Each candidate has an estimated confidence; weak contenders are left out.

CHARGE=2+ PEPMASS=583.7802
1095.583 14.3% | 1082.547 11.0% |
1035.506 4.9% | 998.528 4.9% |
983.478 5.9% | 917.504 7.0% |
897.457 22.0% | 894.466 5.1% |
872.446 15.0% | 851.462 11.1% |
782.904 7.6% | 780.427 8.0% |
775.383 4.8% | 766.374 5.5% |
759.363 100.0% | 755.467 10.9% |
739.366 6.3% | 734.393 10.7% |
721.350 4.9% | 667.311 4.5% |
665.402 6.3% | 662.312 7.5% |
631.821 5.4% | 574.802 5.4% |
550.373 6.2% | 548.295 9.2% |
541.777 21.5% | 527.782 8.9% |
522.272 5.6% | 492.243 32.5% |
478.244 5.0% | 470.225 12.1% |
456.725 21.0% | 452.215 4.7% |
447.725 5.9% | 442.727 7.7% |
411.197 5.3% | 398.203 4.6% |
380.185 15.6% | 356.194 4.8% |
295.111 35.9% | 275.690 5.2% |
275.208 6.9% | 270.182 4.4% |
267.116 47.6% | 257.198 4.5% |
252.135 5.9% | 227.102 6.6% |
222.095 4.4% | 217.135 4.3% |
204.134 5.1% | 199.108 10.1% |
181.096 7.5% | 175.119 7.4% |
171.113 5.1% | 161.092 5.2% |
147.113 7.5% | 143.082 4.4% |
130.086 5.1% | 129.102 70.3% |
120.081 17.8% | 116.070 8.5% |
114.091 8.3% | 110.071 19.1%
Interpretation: MYIPTQEER, probability 0.99
Chemical formula: C50H79N13O17S
Matched intensity: 31%
Backbone bonds with an ion: 5 of 8
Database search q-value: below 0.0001
Protein match: Uncharacterized protein (Amuc_1554, B2ULI8)
Protein positions: 1-9
Taxon: Akkermansia muciniphila
Order not fixed by the main ion series: T5-E8
Assigned peaks:
m/z 175.119: y1
m/z 662.312: y5
m/z 759.363: y6
m/z 380.185: y6++
m/z 872.446: y7
m/z 1035.506: y8
m/z 295.111: b2
m/z 267.116: a2

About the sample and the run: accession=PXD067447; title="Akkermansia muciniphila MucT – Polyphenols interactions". Biological source: Akkermansia muciniphila ATCC BAA-835. Conditions of this sample: strain: MucT (ATCC BAA-835); material: cells; medium: basal medium; treatment: vehicle control; time: 21 h. The peptides result from digestion with trypsin. Data were collected with HCD fragmentation on Orbitrap Exploris 480.